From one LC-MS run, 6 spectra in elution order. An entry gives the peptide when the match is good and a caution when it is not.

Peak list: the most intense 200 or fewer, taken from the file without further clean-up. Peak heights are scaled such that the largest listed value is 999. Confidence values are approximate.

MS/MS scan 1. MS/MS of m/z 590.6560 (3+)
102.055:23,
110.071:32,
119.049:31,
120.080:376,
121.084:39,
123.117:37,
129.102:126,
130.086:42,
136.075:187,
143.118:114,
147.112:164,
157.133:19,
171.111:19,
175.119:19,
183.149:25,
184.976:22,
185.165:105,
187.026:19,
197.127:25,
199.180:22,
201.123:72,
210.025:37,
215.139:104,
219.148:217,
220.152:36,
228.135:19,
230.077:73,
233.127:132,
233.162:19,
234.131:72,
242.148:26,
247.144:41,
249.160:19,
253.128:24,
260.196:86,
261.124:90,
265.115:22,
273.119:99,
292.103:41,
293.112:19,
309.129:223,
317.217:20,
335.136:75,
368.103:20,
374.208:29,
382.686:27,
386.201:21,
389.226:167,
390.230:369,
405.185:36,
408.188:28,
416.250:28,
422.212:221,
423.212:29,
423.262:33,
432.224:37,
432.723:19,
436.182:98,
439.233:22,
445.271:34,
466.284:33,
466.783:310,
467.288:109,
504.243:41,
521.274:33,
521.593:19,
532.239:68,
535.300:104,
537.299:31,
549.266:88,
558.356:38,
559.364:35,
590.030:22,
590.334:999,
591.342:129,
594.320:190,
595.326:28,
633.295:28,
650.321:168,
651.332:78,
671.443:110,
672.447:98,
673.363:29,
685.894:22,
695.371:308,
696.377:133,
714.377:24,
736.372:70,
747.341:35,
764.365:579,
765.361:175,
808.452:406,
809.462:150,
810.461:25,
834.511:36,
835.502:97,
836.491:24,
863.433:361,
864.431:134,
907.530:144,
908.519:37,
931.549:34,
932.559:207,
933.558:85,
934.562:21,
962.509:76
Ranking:
1. NH[Carbamidomethyl]LLDNVVITGNYLK (confidence 40%)
2. [Carbamidomethyl]-NHLLDNVVITGNYLK (confidence 35%)
The doubt is over which residue is modified.
Ions assigned for the first candidate: immonium H = 110.071 | y1-H2O+ = 129.102 | y1-NH3+ = 130.086 | immonium Y = 136.075 | y1+ = 147.112 | IT-H2O internal = 197.127 | IT internal = 215.139 | DN internal = 230.077 | y2+ = 260.196 | TGN internal = 273.119 | b2-NH3+ = 292.103 | b2+ = 309.129 | GNY internal = 335.136 | b6++ = 382.686 | ITGN internal = 386.201 | b3-NH3+ = 405.185 | b3+ = 422.212 | b3+ 13C = 423.212 | y3+ = 423.262 | b7++ = 432.224 | b7++ 13C = 432.723 | TGNY internal = 436.182 | b4+ = 535.300 | y4+ = 537.299 | y5+ = 594.320 | y5+ 13C = 595.326 | b5-NH3+ = 633.295 | b5+ = 650.321 | y6+ = 695.371 | y6+ 13C = 696.377 | a6+ = 736.372 | b6-NH3+ = 747.341 | b6+ = 764.365 | y7+ = 808.452 | y7+ 13C = 809.462 | y7+ 13C2 = 810.461 | b7+ = 863.433 | b7+ 13C = 864.431 | y8+ = 907.530 | b8+ = 962.509

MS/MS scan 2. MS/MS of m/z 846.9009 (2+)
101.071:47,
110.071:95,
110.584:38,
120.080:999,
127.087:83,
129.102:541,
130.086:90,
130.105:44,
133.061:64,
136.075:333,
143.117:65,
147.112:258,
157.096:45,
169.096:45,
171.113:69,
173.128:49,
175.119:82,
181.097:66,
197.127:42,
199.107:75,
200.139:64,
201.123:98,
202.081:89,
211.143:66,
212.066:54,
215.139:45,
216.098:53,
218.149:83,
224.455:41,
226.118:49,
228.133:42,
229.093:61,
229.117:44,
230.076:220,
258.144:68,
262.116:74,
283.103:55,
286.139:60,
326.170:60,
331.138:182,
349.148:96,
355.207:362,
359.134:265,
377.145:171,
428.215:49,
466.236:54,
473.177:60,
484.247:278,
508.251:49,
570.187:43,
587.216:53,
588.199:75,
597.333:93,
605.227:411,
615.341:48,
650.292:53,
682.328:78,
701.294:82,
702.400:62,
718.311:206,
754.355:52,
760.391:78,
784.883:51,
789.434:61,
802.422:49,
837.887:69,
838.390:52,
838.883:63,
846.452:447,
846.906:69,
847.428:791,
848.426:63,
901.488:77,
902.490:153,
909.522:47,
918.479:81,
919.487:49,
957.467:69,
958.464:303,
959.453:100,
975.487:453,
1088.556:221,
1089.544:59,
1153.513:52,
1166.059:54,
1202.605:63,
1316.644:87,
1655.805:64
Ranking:
1. [Formyl]-NSFNNIQSYIEHAK (confidence 80%)
2. NS[Formyl]FNNIQSYIEHAK (confidence 5%)
The doubt is over which residue is modified.
Ions assigned for the first candidate: immonium Q = 101.071 | immonium H = 110.071 | immonium F = 120.080 | y1-H2O+ = 129.102 | y1-NH3+ = 130.086 | y1-H2O+ 13C = 130.105 | immonium Y = 136.075 | y1+ = 147.112 | y2-H2O+ = 200.139 | y2-NH3+ = 201.123 | a2+ = 202.081 | b2-H2O+ = 212.066 | QS internal = 216.098 | y2+ = 218.149 | NI internal = 228.133 | NN internal = 229.093 | b2+ = 230.076 | FN internal = 262.116 | a3+ = 349.148 | y3+ = 355.207 | b3-H2O+ = 359.134 | b3+ = 377.145 | y4-H2O+ = 466.236 | b4-H2O+ = 473.177 | y4+ = 484.247 | b5-H2O+ = 587.216 | b5-NH3+ = 588.199 | y5+ = 597.333 | b5+ = 605.227 | b6-NH3+ = 701.294 | b6+ = 718.311 | y6+ = 760.391 | precursor-H2O++ = 837.887 | precursor-H2O++ 13C = 838.390 | y8-H2O+ = 957.467 | y8-NH3+ = 958.464 | y8+ = 975.487 | y9+ = 1088.556 | y10+ = 1202.605 | y11+ = 1316.644

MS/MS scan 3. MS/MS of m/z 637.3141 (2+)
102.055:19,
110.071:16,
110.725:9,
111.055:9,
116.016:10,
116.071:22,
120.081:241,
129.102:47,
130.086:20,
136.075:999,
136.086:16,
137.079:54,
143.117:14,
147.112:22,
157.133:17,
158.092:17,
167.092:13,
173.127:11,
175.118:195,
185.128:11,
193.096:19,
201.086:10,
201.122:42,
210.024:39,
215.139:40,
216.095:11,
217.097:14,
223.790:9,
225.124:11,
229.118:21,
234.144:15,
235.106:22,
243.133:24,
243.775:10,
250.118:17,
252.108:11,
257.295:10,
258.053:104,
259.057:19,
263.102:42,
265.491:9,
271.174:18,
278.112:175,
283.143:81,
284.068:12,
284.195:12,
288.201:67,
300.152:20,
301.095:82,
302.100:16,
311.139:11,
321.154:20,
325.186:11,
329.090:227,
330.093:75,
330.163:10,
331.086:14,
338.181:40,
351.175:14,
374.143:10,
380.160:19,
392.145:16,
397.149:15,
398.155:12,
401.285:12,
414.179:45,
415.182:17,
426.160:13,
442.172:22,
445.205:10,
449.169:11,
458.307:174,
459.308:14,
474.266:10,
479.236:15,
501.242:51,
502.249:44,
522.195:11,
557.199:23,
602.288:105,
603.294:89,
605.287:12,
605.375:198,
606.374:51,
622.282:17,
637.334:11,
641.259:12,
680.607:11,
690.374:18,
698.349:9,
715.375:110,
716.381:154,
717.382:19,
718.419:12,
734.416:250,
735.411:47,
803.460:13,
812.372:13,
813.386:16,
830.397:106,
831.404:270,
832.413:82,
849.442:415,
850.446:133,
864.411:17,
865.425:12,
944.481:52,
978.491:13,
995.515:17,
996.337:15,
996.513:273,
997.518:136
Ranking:
1. GGYFDQ[Deamidated]FGIIR (confidence 99%)
Bonds covered: 8 of 10
Ions assigned: immonium F = 120.081 | immonium Y = 136.075 | immonium Y 13C = 137.079 | y1-NH3+ = 158.092 | y1+ = 175.118 | FD-CO internal = 235.106 | a3+ = 250.118 | FD internal = 263.102 | y2-NH3+ = 271.174 | b3+ = 278.112 | YF-CO internal = 283.143 | GII internal = 284.195 | y2+ = 288.201 | YF internal = 311.139 | FDQ[Deamidated] internal = 392.145 | y3+ = 401.285 | YFD internal = 426.160 | y4+ = 458.307 | y4+ 13C = 459.308 | b5-H2O+ = 522.195 | y5+ = 605.375 | y5+ 13C = 606.374 | y6+ = 734.416 | y7+ = 849.442 | y7+ 13C = 850.446 | y8-H2O+ = 978.491 | y8+ = 996.513 | y8+ 13C = 997.518

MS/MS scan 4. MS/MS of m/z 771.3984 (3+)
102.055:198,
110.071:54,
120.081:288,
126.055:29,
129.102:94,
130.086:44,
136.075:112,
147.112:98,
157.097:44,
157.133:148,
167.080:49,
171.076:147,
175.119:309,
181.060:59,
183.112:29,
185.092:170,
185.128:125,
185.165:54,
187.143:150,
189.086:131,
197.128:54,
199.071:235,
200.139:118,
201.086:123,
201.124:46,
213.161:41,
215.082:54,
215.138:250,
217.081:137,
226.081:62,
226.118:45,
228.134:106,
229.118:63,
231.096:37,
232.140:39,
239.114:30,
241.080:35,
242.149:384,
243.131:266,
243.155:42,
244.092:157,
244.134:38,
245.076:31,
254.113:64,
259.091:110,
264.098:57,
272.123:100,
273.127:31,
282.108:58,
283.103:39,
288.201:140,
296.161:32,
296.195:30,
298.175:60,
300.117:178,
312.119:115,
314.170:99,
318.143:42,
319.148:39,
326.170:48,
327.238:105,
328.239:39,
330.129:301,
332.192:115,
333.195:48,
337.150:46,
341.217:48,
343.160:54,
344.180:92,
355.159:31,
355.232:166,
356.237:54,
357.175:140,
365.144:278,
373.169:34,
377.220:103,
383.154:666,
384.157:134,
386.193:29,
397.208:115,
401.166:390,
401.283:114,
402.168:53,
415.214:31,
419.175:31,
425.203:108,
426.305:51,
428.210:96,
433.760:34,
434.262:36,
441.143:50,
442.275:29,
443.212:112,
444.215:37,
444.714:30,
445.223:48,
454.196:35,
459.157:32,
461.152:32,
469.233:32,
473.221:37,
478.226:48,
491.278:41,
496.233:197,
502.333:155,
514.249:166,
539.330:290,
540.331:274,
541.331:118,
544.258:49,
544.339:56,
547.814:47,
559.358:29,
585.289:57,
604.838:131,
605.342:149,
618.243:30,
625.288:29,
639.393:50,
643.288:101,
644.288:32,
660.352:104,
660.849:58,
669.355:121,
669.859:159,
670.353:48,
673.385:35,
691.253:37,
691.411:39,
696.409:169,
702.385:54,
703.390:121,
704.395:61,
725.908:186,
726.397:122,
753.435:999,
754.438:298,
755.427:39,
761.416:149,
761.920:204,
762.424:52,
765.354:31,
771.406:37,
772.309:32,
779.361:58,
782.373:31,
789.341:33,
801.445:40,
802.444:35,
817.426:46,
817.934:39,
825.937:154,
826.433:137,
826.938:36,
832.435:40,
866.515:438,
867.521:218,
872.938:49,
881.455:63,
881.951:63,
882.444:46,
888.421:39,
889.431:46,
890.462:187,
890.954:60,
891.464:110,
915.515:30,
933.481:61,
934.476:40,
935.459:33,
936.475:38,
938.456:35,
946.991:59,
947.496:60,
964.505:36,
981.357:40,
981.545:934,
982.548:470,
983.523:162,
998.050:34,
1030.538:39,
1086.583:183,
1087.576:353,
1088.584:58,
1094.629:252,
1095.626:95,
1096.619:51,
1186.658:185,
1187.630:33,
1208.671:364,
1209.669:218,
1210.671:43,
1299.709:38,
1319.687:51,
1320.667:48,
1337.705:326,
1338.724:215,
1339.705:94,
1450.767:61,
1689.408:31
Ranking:
1. ESTTLEEAIENIDIGGHTLIR as its M+1 isotope (confidence 99%)
Bonds covered: 18 of 20
Ions assigned: a1+ = 102.055 | immonium H = 110.071 | AI-CO internal = 157.133 | y1+ = 175.119 | AI internal = 185.128 | TL-CO internal = 187.143 | a2+ = 189.086 | TL-H2O internal = 197.128 | b2-H2O+ = 199.071 | NI-CO internal = 200.139 | EA internal = 201.086 | ID-CO internal = 201.124 | TL internal = 215.138 | b2+ = 217.081 | EN-H2O internal = 226.081 | NI internal = 228.134 | ID internal = 229.118 | EE-CO internal = 231.096 | HT internal = 239.114 | EE-H2O internal = 241.080 | LE internal = 243.131 | EN internal = 244.092 | LE internal 13C = 244.134 | EE internal = 259.091 | y2+ = 288.201 | EAI-H2O internal = 296.161 | b3-H2O+ = 300.117 | EEA-H2O internal = 312.119 | EAI internal = 314.170 | TLE-H2O internal = 326.170 | EEA internal = 330.129 | NID internal = 343.160 | TLE internal = 344.180 | IEN internal = 357.175 | y7++ = 377.220 | b4-H2O+ = 401.166 | y3+ = 401.283 | b4-H2O+ 13C = 402.168 | b4+ = 419.175 | AIEN internal = 428.210 | y8++ = 433.760 | y8++ 13C = 434.262 | LEEA internal = 443.212 | LEEA internal 13C = 444.215 | TLEE internal = 473.221 | y9++ = 491.278 | y4+ = 502.333 | b5-H2O+ = 514.249 | y10++ = 547.814 | y11++ = 604.838 | y11++ 13C = 605.342 | y5+ = 639.393 | b6-H2O+ = 643.288 | b6-H2O+ 13C = 644.288 | y12-H2O++ = 660.352 | y12-H2O++ 13C = 660.849 | y12++ = 669.355 | y12++ 13C = 669.859 | y6+ = 696.409 | y13++ = 725.908 | y7+ = 753.435 | y7+ 13C = 754.438 | y14++ = 761.416 | y14++ 13C = 761.920 | y14++ 13C2 = 762.424 | y15-NH3++ = 817.426 | y15-NH3++ 13C = 817.934 | y15++ = 825.937 | y15++ 13C = 826.433 | y15++ 13C2 = 826.938 | y8+ = 866.515 | y8+ 13C = 867.521 | y16-H2O++ = 881.455 | y16-H2O++ 13C = 881.951 | y16++ = 890.462 | y17++ = 946.991 | y17++ 13C = 947.496 | y9-NH3+ = 964.505 | y9+ = 981.545 | y9+ 13C = 982.548 | y10+ = 1094.629 | y10+ 13C = 1095.626 | y11+ = 1208.671 | y11+ 13C = 1209.669 | y11+ 13C2 = 1210.671 | y12-H2O+ = 1319.687 | y12-NH3+ = 1320.667 | y12+ = 1337.705

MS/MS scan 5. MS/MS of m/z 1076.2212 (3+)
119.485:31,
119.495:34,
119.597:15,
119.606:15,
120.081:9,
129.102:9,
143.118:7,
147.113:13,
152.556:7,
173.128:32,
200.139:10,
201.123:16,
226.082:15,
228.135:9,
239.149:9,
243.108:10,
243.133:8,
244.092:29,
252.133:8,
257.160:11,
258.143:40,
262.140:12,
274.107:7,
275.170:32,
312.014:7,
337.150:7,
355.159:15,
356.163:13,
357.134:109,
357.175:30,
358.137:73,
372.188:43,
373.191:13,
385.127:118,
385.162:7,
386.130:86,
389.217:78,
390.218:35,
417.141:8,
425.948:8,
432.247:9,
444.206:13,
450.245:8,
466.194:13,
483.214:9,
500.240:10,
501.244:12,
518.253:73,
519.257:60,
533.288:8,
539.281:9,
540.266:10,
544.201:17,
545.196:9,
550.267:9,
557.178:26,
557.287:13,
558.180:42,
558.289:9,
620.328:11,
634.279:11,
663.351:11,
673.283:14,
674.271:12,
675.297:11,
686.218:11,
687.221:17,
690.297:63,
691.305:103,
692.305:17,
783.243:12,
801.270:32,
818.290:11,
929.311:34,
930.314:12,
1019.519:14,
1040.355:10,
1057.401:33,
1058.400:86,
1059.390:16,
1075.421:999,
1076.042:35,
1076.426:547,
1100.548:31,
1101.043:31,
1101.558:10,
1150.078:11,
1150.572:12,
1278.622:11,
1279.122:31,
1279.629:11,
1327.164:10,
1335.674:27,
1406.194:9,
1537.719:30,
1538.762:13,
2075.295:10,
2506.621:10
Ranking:
1. ISLNELEQVGNQHLIFSNLNNDLSTGIDK as its M+1 isotope (confidence 60%)
2. ISLNELEQ[Deamidated]VGNQHLIFSNLNNDLSTGIDK (confidence 30%)
Either deamidation, or the instrument picked a heavier isotope.
Ions assigned for the first candidate: immonium F = 120.081 | y1-H2O+ = 129.102 | y1+ = 147.113 | a2+ = 173.128 | b2+ = 201.123 | y5-H2O++ = 258.143 | y2+ = 262.140 | y4+ = 432.247 | y5+ = 533.288 | b5-H2O+ = 539.281 | b5-NH3+ = 540.266 | b5+ = 557.287 | b5+ 13C = 558.289 | y6+ = 620.328 | y20++ = 1100.548 | y20++ 13C = 1101.043 | y21++ = 1150.078 | y21++ 13C = 1150.572 | y23++ = 1278.622 | y23++ 13C = 1279.122 | y23++ 13C2 = 1279.629 | y14+ = 1537.719

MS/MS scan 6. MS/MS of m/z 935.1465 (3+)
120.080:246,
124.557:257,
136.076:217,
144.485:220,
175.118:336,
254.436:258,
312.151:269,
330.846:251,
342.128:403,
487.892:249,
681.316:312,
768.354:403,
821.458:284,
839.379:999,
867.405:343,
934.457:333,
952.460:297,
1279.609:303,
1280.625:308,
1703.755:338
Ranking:
1. IIAESAGISNLPDEIAQQLASDVEYR as its M+1 isotope (confidence 90%)
Bonds covered: 7 of 25
Ions assigned: immonium Y = 136.076 | y1+ = 175.118 | PDE internal = 342.128 | y5+ = 681.316 | y6+ = 768.354 | y7+ = 839.379 | y15++ = 867.405 | y8+ = 952.460 | y11+ = 1279.609

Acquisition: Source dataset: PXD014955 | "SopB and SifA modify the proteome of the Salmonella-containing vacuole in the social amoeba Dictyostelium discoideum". Species listed for the study: Dictyostelium discoideum and Salmonella enterica subsp. enterica serovar Typhimurium str. 14028S. Conditions of this sample: fraction: gel slice 5. The proteins had been digested by trypsin. Which instrument and fragmentation? Q Exactive and HCD.